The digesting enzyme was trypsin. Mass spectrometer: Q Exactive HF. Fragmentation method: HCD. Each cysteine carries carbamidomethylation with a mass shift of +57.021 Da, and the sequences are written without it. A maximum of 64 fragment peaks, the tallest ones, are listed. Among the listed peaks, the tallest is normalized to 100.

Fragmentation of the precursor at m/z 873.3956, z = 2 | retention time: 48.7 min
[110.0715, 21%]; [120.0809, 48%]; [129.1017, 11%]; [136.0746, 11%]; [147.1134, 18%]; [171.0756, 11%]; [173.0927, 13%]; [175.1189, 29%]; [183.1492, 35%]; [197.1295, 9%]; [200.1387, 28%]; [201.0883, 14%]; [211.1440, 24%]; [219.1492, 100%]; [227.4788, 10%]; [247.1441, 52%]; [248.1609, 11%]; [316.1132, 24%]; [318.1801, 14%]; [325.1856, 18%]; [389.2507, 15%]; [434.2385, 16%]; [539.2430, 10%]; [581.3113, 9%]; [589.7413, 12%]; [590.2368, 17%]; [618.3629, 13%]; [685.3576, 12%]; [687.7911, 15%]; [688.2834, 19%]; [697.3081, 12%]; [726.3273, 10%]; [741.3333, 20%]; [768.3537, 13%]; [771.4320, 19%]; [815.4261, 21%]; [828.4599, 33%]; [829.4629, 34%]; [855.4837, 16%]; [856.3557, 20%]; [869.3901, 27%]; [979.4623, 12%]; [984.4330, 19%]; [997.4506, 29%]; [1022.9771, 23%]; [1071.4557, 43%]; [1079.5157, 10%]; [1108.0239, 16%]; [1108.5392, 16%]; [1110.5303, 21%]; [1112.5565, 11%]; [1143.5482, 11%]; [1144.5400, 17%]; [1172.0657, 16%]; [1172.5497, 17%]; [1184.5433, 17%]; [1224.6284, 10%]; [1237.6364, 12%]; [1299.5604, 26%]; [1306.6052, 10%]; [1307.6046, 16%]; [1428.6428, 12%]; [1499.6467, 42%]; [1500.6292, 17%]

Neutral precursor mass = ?
Result 1744.777 Da; calc: (m/z − 1.00728) × 2.

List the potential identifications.
FVAEDLSQDCFWTK
Confidence in the match: 99%

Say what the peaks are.
147.1134	y1
248.1609	y2
434.2385	y3
581.3113	y4
741.3333	y5
856.3557	y6
984.4330	y7
1071.4557	y8
1184.5433	y9
1299.5604	y10
1499.6467	y12
247.1441	b2
318.1801	b3
129.1017	y1-H2O
219.1492	a2
316.1132	AED internal
120.0809	F immonium

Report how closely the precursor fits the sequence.
The deviation from the calculated m/z of 873.3956 is 0.0 ppm.

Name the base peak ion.
m/z 219.1492 is due to a2, that is, the first 2 residues (FV), charge 1+, minus CO.

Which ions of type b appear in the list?
b2 and b3.

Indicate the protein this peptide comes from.
Diaphanous related formin 1 (DIAPH1, A0ABI0NVG4), residues 764 to 777.